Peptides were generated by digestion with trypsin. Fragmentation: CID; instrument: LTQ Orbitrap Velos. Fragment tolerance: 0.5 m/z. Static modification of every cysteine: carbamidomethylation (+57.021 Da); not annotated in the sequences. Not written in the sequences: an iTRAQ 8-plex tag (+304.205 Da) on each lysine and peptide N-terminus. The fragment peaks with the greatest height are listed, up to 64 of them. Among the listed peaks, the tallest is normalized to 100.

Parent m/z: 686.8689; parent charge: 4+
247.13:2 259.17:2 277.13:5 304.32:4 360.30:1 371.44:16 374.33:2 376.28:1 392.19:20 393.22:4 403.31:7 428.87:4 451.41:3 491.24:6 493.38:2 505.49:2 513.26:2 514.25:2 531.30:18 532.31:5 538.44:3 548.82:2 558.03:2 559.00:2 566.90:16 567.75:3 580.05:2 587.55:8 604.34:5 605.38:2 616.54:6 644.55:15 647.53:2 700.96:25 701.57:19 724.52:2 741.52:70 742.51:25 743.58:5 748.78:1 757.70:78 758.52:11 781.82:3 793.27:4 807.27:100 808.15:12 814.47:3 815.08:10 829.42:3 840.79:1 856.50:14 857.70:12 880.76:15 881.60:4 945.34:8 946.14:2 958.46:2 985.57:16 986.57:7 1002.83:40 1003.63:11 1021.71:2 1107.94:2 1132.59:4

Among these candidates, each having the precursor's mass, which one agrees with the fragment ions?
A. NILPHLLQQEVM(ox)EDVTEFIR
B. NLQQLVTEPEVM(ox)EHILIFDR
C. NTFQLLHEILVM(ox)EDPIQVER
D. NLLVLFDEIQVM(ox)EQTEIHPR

The answer is C.

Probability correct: 99%
Assignments: 304.32 (y(2)); 371.44 (y(6)²⁺); 403.31 (y(3)); 428.87 (y(7)²⁺); 513.26 (y(4)-H2O); 531.30 (y(4)); 532.31 (y(4)+i); 566.90 (y(9)²⁺); 616.54 (y(10)²⁺); 644.55 (b(8)²⁺ or y(5)); 700.96 (b(9)²⁺); 724.52 (y(6)-NH3); 741.52 (y(6)); 742.51 (y(6)+i); 757.70 (b(10)²⁺); 807.27 (b(11)²⁺); 856.50 (y(7)); 880.76 (b(12)²⁺); 985.57 (y(8)); 986.57 (y(8)+i); 1002.83 (b(14)²⁺); 1021.71 (b(6)); 1132.59 (y(9))